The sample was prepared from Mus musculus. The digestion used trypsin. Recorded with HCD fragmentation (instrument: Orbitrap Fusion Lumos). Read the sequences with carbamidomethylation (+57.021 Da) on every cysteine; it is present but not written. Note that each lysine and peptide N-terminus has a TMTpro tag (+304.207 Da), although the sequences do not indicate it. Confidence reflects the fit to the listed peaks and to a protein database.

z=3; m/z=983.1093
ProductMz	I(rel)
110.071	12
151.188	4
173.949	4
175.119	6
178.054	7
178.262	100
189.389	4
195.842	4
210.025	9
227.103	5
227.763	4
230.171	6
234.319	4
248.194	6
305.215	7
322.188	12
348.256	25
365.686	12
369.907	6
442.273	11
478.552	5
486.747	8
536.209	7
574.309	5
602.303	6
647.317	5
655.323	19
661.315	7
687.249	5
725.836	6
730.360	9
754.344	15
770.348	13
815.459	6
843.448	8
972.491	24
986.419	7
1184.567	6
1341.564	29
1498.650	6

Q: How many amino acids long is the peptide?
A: Residues: 22.

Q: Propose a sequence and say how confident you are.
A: HCQLEPDHEGVPEETDDFGEFR
Confidence: 0.99

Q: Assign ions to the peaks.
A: 110.071 (immonium H) | 175.119 (y1) | 227.103 (internal EP) | 305.215 (tag ion) | 322.188 (y2) | 365.686 (b3++) | 442.273 (b1) | 486.747 (b5++) | 536.209 (internal PDHEG) | 574.309 (a2) | 602.303 (b2) | 655.323 (y5) | 661.315 (b8++) | 687.249 (internal PEETDD) | 725.836 (b9++) | 730.360 (b3) | 754.344 (b10++) | 770.348 (y6) | 843.448 (b4) | 972.491 (b5) | 986.419 (y8) | 1184.567 (b7) | 1341.564 (y11)

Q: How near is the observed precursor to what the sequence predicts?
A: The error is +0.3 ppm relative to the theoretical m/z of 983.1090.

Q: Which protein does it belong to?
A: Transportin-3 (Tnpo3, Q6P2B1), residues 379 to 400.